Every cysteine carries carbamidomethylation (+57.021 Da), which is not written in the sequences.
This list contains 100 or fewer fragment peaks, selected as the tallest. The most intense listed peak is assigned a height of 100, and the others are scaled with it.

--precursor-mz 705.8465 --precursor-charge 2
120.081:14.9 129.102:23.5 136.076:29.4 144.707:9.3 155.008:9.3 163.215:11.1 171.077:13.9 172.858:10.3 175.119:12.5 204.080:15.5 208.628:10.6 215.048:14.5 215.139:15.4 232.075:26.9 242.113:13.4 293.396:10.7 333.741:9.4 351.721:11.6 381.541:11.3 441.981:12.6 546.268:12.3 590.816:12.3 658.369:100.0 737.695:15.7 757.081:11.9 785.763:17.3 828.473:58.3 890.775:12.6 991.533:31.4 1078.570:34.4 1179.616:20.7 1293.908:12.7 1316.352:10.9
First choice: ACTSYGIPCILR
ID confidence: secure
Modified residues: only the fixed ones
Chemical formula: C60H99N17O18S2
Calculated monoisotopic mass: 1409.6795 Da
Organism: Sparus aurata
Measured neutral mass: 1409.678 Da
Assigned peaks: 175.119 (y1) | 658.369 (y5) | 828.473 (y7) | 991.533 (y8) | 1078.570 (y9) | 1179.616 (y10) | 232.075 (b2) | 204.080 (a2) | 136.076 (imm(Y))

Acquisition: The sample was sourced from Sparus aurata. Sample conditions: material: skin mucus; treatment: hypoxia. Peptides were generated by digestion with trypsin. MS used: Q Exactive.